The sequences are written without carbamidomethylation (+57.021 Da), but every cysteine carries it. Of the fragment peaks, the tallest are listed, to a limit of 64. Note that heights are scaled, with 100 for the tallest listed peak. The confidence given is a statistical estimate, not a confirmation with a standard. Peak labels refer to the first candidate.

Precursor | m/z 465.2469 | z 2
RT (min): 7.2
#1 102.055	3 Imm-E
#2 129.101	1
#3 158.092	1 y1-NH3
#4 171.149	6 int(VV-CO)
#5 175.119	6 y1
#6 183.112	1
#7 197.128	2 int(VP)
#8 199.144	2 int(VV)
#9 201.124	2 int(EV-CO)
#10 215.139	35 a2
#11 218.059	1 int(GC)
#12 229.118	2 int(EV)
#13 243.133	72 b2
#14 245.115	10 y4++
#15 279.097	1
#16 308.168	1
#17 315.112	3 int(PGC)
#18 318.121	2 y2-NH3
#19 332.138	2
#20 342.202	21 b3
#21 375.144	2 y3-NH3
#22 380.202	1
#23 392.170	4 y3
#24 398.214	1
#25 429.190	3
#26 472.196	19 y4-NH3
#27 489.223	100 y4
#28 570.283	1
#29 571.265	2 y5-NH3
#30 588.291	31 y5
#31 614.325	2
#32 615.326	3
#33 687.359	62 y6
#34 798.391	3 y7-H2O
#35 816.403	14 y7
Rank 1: LEVVPGCR
Posterior probability: 99%
PTMs: only the fixed ones
Chemical formula: C39H68N12O12S
Calculated mass: 928.4800 Da
Precursor mass error: -0.8 ppm
Explained intensity: 96%

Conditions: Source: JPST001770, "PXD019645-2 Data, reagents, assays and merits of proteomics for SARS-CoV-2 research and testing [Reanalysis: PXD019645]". Digestion: trypsin. The mass spectrometer used for acquisition was Orbitrap Fusion Lumos.